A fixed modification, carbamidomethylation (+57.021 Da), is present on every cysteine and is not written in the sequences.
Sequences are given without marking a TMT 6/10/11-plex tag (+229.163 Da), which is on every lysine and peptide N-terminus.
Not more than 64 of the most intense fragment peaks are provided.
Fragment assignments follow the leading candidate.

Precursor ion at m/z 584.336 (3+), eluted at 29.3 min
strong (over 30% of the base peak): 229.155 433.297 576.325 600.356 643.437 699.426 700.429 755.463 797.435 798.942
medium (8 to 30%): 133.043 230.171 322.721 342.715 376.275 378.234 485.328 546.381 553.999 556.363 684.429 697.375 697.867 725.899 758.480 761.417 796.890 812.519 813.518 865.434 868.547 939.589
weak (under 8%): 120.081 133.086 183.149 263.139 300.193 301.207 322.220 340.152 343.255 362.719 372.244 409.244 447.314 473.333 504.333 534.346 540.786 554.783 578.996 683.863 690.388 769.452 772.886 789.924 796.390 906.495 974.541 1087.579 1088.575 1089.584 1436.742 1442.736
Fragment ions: none
Top candidate: unassigned

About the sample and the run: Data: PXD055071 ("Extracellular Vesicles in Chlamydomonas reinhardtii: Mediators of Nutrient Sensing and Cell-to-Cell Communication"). The material is from Chlamydomonas reinhardtii. Recorded for this sample: material: extracellular vesicles from culture medium. The protease used was trypsin. Setup: Orbitrap Fusion, HCD.